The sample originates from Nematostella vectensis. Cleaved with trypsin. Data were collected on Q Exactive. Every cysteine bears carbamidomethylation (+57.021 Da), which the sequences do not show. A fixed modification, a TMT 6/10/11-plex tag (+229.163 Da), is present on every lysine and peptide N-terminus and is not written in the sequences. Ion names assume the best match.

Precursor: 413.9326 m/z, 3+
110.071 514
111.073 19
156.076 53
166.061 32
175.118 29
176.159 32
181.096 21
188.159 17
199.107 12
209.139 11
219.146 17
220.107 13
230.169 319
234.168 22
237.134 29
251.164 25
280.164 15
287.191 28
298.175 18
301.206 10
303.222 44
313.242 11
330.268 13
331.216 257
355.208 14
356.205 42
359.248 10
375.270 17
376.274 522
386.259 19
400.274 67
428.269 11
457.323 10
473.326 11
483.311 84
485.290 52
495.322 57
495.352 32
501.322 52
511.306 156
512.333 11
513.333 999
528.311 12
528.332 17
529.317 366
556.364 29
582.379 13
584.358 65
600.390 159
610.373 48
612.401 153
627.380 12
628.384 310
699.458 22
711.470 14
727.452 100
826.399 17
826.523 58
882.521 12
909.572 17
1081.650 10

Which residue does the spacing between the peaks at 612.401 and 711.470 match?
They sit 99.069 apart, and that matches valine (V) (residue mass 99.068).

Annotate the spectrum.
  110.071 Imm-H
  111.073 Imm-H 13C
  181.096 internal PT-H2O
  199.107 internal PT
  209.139 internal VH-CO
  230.169 intact tag
  237.134 internal VH
  280.164 internal PTV-H2O
  298.175 internal PTV
  303.222 a1+
  331.216 b1+
  359.248 y1-NH3+
  376.274 y1+
  400.274 a2+
  428.269 b2+
  495.322 y2-H2O+
  501.322 a3+
  511.306 b3-H2O+
  513.333 y2+
  529.317 b3+
  600.390 a4+
  610.373 b4-H2O+
  612.401 y3+
  628.384 b4+
  699.458 a5+
  711.470 y4+
  727.452 b5+
  909.572 y6+

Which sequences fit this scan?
{"TPTVVHK": 0.99}

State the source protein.
Nucleolar GTP-binding protein 1 (NEMVEDRAFT_v1g228024, A7RHM9), residues 30 to 36.

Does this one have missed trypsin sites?
Zero missed sites.

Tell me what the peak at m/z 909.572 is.
It is y6+ at m/z 909.572: the last 6 residues (PTVVHK), charge 1+.

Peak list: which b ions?
b1, b2, b3, b4 and b5.